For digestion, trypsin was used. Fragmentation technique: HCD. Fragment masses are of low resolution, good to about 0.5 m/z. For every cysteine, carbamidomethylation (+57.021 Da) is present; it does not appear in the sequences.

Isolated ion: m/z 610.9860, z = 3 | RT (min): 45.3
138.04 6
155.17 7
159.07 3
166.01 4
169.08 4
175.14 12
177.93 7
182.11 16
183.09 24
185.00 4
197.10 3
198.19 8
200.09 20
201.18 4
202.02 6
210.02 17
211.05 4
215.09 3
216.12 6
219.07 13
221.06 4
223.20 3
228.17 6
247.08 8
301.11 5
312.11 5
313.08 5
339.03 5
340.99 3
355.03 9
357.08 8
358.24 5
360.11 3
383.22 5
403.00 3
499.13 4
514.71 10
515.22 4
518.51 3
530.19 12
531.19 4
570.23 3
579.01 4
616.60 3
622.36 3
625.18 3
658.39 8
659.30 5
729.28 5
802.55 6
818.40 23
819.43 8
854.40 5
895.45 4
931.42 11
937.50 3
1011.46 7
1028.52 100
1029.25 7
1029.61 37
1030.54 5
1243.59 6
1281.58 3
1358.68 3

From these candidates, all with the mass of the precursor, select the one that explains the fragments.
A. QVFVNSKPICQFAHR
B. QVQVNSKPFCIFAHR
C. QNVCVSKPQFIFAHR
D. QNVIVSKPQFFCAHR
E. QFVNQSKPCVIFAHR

Option A. Ion matches (b and y): 15 for A, 8 for B, 4 for C, 3 for D and 5 for E.

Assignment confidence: very strong
Annotated peaks:
  175.14 y1
  200.09 a2
  210.02 b2-H2O
  228.17 b2
  312.11 y2
  357.08 b3-H2O
  383.22 y3
  514.71 y8²⁺
  530.19 y4
  531.19 y4 isotope
  622.36 y10²⁺
  658.39 y5
  802.55 y13²⁺
  818.40 y6
  819.43 y6 isotope
  931.42 y7
  1011.46 y8-NH3
  1028.52 y8
  1243.59 y10